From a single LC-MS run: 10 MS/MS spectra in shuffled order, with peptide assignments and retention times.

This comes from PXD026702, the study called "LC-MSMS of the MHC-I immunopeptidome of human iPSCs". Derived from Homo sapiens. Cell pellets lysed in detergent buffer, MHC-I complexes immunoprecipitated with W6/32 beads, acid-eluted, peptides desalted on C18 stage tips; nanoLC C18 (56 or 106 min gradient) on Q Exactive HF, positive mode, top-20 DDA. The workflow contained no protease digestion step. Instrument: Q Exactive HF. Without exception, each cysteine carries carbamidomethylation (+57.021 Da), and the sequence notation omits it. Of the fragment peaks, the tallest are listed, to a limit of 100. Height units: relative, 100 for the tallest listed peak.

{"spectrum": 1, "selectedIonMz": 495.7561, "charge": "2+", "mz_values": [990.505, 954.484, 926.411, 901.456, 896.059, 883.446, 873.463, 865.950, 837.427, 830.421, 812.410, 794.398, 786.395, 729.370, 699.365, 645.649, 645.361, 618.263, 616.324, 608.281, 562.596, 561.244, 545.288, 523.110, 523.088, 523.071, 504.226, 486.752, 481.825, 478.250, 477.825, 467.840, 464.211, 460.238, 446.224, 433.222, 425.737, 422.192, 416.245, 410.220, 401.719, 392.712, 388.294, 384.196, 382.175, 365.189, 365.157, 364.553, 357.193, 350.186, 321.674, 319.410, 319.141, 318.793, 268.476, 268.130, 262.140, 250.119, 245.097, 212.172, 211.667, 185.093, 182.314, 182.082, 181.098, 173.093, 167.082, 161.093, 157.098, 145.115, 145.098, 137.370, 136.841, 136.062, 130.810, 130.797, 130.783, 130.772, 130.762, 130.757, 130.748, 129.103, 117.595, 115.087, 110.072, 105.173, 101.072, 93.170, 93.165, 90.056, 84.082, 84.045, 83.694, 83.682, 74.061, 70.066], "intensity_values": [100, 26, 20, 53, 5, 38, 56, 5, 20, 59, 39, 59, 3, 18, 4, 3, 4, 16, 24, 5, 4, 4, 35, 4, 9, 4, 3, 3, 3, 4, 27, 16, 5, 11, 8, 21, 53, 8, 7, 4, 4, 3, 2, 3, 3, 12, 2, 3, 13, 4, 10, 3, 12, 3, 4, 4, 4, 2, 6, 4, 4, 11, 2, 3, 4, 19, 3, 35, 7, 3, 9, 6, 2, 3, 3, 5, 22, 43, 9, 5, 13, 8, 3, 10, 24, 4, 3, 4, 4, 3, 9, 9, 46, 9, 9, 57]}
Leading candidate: RKMEPSTAA, 98%
Ions assigned: 70.066 (imm. P) | 74.061 (imm. T) | 84.045 (imm. E-H2O) | 84.082 (imm. K-NH3) | 90.056 (y1) | 161.093 (y2) | 262.140 (y3) | 321.674 (b5(2+)) | 365.189 (b6(2+)) | 416.245 (b3) | 446.224 (y5) | 486.752 (p-H2O(2+)) | 545.288 (b4) | 729.370 (b6) | 812.410 (b7-H2O) | 830.421 (b7) | 873.463 (a8) | 883.446 (b8-H2O) | 901.456 (b8) | 990.505 (p)
Retention time: 18.9 min

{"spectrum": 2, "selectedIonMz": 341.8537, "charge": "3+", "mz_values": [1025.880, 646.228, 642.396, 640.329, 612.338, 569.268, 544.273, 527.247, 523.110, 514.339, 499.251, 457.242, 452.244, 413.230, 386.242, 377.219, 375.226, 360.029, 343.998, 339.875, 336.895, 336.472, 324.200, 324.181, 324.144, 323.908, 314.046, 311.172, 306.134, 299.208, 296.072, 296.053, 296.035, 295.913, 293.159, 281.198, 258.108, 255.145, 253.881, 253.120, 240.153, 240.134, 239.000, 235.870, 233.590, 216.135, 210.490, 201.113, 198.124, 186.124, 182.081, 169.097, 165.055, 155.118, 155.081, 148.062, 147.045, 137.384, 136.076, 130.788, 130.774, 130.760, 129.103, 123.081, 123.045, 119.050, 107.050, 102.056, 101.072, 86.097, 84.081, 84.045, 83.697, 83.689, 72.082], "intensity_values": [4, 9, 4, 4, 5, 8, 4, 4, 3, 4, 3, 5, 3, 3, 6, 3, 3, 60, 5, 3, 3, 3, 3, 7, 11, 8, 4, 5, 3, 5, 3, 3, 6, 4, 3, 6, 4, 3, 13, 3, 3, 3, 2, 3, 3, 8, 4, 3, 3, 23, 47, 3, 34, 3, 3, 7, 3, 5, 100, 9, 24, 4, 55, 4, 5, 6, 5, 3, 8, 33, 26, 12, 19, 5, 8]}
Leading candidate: GKISKQEAY, 99%
Ions assigned: 84.045 (imm. E-H2O) | 84.081 (imm. K-NH3) | 86.097 (imm. L/I) | 101.072 (imm. Q) | 102.056 (imm. E) | 136.076 (imm. Y) | 169.097 (b2-NH3) | 182.081 (y1) | 186.124 (b2) | 253.120 (y2) | 281.198 (b3-H2O) | 299.208 (b3) | 377.219 (b7-H2O(2+)) | 386.242 (b4) | 413.230 (b8-NH3(2+)) | 457.242 (KQEA internal) | 514.339 (b5) | 642.396 (b6)
Retention time: 22.8 min

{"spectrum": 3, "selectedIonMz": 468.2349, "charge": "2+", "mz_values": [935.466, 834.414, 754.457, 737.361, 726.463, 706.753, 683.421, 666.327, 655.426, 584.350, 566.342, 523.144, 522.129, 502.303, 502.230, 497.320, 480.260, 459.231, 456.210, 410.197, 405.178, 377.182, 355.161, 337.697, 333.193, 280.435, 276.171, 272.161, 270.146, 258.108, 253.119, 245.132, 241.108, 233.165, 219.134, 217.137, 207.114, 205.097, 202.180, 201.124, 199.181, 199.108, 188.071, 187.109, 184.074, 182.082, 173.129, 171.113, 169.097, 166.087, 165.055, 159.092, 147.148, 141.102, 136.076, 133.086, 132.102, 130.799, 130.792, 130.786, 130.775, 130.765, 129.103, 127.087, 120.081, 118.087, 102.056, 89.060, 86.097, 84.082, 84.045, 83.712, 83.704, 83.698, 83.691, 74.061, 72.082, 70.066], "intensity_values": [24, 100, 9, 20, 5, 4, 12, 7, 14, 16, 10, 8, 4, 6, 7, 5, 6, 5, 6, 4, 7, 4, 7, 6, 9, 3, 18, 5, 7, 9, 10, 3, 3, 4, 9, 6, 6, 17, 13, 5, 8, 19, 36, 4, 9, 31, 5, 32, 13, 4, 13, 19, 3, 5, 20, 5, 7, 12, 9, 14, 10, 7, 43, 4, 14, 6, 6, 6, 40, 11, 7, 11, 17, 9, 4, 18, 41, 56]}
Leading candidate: TPAGEFKW, 99%
Ions assigned: 70.066 (imm. P) | 74.061 (a1) | 84.045 (imm. E-H2O) | 84.082 (imm. K-NH3) | 102.056 (imm. E) | 120.081 (imm. F) | 159.092 (imm. W) | 171.113 (a2) | 199.108 (b2) | 205.097 (y1) | 258.108 (AGE internal) | 270.146 (b3) | 333.193 (y2) | 355.161 (PAGE internal) | 405.178 (AGEF internal) | 456.210 (b5) | 459.231 (p-H2O(2+)) | 480.260 (y3) | 502.230 (PAGEF internal) | 666.327 (y5) | 737.361 (y6) | 834.414 (y7) | 935.466 (p)
Retention time: 64.3 min

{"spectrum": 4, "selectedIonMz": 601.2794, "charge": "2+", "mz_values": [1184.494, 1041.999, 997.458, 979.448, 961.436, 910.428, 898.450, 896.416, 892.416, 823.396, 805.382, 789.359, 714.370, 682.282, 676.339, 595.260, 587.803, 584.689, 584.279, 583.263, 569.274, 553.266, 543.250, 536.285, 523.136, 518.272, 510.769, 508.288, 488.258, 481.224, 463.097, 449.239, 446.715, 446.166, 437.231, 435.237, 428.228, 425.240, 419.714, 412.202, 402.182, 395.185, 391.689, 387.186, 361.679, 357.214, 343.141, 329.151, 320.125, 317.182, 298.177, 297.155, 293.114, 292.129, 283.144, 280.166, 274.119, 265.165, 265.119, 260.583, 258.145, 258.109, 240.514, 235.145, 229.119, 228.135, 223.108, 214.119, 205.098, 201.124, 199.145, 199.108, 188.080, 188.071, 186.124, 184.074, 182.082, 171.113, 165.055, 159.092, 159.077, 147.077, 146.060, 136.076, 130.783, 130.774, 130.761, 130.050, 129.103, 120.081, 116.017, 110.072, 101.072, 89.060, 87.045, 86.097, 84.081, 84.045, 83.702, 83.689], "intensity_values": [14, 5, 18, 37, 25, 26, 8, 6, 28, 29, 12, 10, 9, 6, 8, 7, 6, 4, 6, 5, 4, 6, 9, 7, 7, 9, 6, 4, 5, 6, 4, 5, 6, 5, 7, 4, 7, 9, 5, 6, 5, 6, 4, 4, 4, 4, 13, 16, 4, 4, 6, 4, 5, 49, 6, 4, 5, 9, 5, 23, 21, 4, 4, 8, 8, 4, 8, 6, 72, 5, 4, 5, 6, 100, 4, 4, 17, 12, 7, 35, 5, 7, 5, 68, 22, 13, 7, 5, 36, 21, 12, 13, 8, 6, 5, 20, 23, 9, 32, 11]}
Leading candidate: TPVTHGTESSW, 98%
Ions assigned: 84.045 (imm. E-H2O) | 110.072 (imm. H) | 159.092 (imm. W) | 171.113 (a2) | 199.108 (b2) | 205.098 (y1) | 274.119 (y2-H2O) | 280.166 (b3-H2O) | 292.129 (y2) | 297.155 (b6(2+)) | 298.177 (b3) | 412.202 (b8(2+)) | 435.237 (PVTH internal) | 446.715 (b9-H2O(2+)) | 508.288 (a5) | 518.272 (b5-H2O) | 536.285 (b5) | 676.339 (b7-H2O) | 805.382 (b8-H2O) | 823.396 (b8) | 892.416 (b9-H2O) | 910.428 (b9) | 979.448 (b10-H2O) | 997.458 (b10)
Retention time: 40.8 min

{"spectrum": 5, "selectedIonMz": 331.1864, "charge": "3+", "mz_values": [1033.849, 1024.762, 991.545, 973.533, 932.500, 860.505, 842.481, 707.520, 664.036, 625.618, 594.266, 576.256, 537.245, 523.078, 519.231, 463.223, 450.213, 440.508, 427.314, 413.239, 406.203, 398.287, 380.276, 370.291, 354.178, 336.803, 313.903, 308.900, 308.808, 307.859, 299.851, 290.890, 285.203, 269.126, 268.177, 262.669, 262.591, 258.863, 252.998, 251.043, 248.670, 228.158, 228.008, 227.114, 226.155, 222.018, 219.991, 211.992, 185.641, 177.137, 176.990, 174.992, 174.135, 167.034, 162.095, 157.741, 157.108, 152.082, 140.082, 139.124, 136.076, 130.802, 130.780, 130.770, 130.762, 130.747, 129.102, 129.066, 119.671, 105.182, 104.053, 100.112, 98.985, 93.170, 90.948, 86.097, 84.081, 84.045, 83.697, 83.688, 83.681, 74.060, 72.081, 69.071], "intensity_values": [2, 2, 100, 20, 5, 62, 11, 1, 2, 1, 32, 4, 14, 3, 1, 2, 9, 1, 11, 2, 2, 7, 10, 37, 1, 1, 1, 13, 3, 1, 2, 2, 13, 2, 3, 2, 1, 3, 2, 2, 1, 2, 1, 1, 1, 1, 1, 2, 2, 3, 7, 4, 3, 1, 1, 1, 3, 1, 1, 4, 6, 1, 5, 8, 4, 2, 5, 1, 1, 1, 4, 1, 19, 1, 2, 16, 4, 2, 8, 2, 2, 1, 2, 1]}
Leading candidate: RKIGSSRGM, 99%
Ions assigned: 84.081 (imm. K-NH3) | 86.097 (imm. L/I) | 104.053 (imm. M) | 228.158 (b4(2+)) | 262.669 (b5-H2O(2+)) | 268.177 (b2-NH3) | 269.126 (y5(2+)) | 285.203 (b2) | 354.178 (y7(2+)) | 370.291 (a3) | 380.276 (b3-H2O) | 398.287 (b3) | 413.239 (b8-NH3(2+)) | 450.213 (y4) | 519.231 (y5-H2O) | 537.245 (y5) | 576.256 (y6-H2O) | 594.266 (y6) | 991.545 (p)
Retention time: 16.7 min

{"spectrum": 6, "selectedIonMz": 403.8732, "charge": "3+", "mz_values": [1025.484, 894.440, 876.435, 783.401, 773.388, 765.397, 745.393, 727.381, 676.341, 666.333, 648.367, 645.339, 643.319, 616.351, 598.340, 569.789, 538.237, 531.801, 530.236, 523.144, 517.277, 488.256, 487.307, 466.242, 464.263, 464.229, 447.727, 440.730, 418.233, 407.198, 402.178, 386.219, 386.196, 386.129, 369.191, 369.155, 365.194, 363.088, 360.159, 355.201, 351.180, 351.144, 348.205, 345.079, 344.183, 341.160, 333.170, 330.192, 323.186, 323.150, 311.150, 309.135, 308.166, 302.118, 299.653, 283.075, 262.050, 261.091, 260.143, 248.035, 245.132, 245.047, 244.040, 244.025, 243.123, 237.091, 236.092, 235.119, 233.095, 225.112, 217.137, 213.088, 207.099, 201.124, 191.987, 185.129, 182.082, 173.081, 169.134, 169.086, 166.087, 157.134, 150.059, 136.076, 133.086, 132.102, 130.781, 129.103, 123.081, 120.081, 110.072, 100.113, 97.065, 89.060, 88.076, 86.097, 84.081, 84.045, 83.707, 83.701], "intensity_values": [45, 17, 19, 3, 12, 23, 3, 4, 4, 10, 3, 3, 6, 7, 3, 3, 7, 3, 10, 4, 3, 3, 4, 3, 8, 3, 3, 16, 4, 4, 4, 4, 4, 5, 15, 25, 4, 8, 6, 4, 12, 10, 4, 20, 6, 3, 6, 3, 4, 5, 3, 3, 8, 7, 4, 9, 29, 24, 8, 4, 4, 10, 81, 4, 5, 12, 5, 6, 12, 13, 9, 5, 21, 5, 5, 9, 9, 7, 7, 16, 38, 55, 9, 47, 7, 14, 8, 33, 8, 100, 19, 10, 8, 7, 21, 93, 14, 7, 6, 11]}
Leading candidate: ALMEVKMKEM, 99%
Ions assigned: 84.045 (imm. E-H2O) | 84.081 (imm. K-NH3) | 86.097 (imm. L/I) | 150.059 (y1) | 157.134 (a2) | 185.129 (b2) | 261.091 (y2-H2O) | 360.159 (MEV internal) | 407.198 (y3) | 447.727 (y7(2+)) | 487.307 (VKMK internal) | 488.256 (MEVK internal) | 517.277 (KMKE internal) | 538.237 (y4) | 569.789 (y9(2+)) | 666.333 (y5) | 765.397 (y6) | 876.435 (y7-H2O) | 894.440 (y7) | 1025.484 (y8)
Retention time: 55.3 min

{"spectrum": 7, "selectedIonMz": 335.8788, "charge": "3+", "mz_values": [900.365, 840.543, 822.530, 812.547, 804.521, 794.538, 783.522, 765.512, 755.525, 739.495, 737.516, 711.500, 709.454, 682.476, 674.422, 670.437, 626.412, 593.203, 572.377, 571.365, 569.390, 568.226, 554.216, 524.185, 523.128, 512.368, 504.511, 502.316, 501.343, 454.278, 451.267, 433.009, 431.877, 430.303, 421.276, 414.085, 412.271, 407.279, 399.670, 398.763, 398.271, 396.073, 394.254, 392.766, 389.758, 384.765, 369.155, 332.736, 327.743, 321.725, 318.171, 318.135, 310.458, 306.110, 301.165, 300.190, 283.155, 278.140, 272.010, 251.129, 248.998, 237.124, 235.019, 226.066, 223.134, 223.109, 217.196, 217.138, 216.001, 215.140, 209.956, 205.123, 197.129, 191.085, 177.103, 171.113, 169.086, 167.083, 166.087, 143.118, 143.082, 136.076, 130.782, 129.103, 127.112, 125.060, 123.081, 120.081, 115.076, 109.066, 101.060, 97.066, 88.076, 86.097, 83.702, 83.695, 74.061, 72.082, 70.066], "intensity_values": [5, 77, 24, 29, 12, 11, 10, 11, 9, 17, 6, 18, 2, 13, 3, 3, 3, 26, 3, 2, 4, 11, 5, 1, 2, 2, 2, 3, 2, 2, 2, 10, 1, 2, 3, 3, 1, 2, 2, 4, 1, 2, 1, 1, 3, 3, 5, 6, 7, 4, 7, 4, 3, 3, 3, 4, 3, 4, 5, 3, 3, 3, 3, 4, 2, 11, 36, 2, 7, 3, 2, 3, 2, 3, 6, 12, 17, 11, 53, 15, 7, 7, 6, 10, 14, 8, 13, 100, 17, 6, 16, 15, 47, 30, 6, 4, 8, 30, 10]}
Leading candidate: RKKVGLTGF, 98%
Ions assigned: 72.082 (imm. V) | 74.061 (imm. T) | 86.097 (imm. L/I) | 120.081 (imm. F) | 166.087 (y1) | 223.109 (y2) | 332.736 (b6-H2O(2+)) | 512.368 (b4) | 569.390 (b5) | 682.476 (b6) | 755.525 (a7) | 765.512 (b7-H2O) | 783.522 (b7) | 812.547 (a8) | 822.530 (b8-H2O) | 840.543 (b8)
Retention time: 43.3 min

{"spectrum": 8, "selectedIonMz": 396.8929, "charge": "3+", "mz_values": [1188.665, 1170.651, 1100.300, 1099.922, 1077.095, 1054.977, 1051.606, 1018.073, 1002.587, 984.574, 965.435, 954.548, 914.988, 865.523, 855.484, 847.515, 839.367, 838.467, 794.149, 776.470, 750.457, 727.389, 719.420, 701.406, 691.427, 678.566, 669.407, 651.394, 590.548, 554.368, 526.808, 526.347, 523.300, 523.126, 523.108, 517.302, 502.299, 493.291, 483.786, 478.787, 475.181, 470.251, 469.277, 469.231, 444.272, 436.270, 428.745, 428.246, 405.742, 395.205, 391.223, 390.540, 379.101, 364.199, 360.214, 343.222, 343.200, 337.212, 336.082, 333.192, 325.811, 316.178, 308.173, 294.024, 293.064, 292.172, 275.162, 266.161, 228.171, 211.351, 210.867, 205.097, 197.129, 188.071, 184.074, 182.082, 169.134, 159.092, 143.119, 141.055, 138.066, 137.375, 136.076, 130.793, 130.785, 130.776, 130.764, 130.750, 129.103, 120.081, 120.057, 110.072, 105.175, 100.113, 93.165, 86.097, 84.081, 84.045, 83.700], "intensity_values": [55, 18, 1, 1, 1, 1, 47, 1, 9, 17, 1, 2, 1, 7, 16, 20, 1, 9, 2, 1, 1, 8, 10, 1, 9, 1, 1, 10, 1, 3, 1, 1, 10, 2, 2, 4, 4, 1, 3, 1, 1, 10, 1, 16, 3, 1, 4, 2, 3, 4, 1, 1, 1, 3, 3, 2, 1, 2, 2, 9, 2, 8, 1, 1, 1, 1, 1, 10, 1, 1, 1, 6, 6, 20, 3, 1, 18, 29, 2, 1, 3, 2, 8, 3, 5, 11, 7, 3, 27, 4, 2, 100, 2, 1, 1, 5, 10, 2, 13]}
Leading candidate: HPVKSGIHKW, 99%
Ions assigned: 84.081 (imm. K-NH3) | 86.097 (imm. L/I) | 110.072 (imm. H) | 159.092 (imm. W) | 169.134 (PV-CO internal) | 197.129 (PV internal) | 205.097 (y1) | 228.171 (VK internal) | 266.161 (HK internal) | 275.162 (b5(2+)) | 292.172 (y4(2+)) | 308.173 (GIH internal) | 316.178 (b3-H2O) | 333.192 (y2) | 360.214 (b7(2+)) | 364.199 (y6(2+)) | 395.205 (SGIH internal) | 428.246 (y7(2+)) | 428.745 (b8(2+)) | 436.270 (GIHK internal) | 444.272 (b4-H2O) | 469.277 (PVKSG internal) | 470.251 (y3) | 483.786 (b9-H2O(2+)) | 517.302 (y9-H2O(2+)) | 691.427 (a7) | 701.406 (b7-H2O) | 719.420 (b7) | 727.389 (y6) | 838.467 (b8-H2O) | 855.484 (y7) | 954.548 (y8) | 984.574 (b9) | 1051.606 (y9) | 1188.665 (p)
Retention time: 26.2 min

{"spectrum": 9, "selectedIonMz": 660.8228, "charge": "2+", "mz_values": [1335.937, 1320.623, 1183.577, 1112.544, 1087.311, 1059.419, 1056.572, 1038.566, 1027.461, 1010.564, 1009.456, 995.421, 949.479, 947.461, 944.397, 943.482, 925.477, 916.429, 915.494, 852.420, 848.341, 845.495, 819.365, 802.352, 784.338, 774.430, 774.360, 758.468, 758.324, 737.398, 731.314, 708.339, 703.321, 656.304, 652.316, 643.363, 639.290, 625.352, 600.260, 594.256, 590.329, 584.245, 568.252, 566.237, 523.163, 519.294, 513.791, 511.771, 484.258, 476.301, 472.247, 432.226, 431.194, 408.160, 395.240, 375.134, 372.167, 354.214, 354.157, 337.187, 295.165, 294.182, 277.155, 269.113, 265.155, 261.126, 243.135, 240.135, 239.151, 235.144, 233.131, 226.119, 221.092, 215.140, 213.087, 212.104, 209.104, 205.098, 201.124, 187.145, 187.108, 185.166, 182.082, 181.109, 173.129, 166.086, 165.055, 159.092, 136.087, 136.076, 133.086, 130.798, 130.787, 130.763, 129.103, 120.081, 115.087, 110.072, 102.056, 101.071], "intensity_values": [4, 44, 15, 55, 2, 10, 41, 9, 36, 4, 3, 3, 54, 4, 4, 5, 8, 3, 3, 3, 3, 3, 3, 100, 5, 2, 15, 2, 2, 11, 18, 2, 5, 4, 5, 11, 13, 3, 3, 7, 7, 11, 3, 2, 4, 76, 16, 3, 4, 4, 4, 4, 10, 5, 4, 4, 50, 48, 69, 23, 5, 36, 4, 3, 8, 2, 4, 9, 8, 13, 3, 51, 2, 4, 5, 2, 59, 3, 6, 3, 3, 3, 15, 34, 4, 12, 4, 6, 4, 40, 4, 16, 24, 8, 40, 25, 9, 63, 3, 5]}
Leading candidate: HAYPDFAPQKF, 99%
Ions assigned: 101.071 (imm. Q) | 110.072 (imm. H) | 120.081 (imm. F) | 136.076 (imm. Y) | 166.086 (y1) | 181.109 (a2) | 209.104 (b2) | 213.087 (PD internal) | 226.119 (PQ internal) | 233.131 (YP-CO internal) | 261.126 (YP internal) | 277.155 (y2-NH3) | 294.182 (y2) | 354.157 (b3-H2O) | 354.214 (PQK internal) | 372.167 (b3) | 431.194 (PDFA internal) | 519.294 (y4) | 566.237 (b5-H2O) | 584.245 (b5) | 590.329 (y5) | 652.316 (p-NH3(2+)) | 656.304 (PDFAPQ internal) | 703.321 (a6) | 731.314 (b6) | 737.398 (y6) | 774.360 (a7) | 784.338 (b7-H2O) | 802.352 (b7) | 852.420 (y7) | 949.479 (y8) | 1009.456 (b9-H2O) | 1027.461 (b9) | 1112.544 (y9) | 1183.577 (y10)
Retention time: 58.2 min

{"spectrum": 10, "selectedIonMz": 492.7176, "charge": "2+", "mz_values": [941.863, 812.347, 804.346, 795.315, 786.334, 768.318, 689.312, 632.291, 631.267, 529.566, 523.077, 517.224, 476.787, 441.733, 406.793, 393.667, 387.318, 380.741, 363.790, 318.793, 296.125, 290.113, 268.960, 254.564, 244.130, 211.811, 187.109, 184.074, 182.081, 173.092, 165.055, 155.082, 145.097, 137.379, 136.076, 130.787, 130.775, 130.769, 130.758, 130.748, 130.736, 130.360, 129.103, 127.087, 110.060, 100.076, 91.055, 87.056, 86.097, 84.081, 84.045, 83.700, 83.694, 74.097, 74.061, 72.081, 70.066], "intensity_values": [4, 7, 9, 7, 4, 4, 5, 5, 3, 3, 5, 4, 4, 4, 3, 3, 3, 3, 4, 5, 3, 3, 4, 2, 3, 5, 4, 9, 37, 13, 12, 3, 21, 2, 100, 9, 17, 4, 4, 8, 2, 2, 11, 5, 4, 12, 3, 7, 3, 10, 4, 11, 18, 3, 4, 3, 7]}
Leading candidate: ATDKDTGNY, 99%
Ions assigned: 74.061 (imm. T) | 84.081 (imm. K-NH3) | 87.056 (imm. N) | 136.076 (imm. Y) | 145.097 (a2) | 155.082 (b2-H2O) | 173.092 (b2) | 182.081 (y1) | 244.130 (DK internal) | 296.125 (y2) | 393.667 (b8-NH3(2+)) | 632.291 (b6) | 689.312 (b7) | 786.334 (b8-NH3) | 795.315 (y7-NH3) | 812.347 (y7)
Retention time: 18.3 min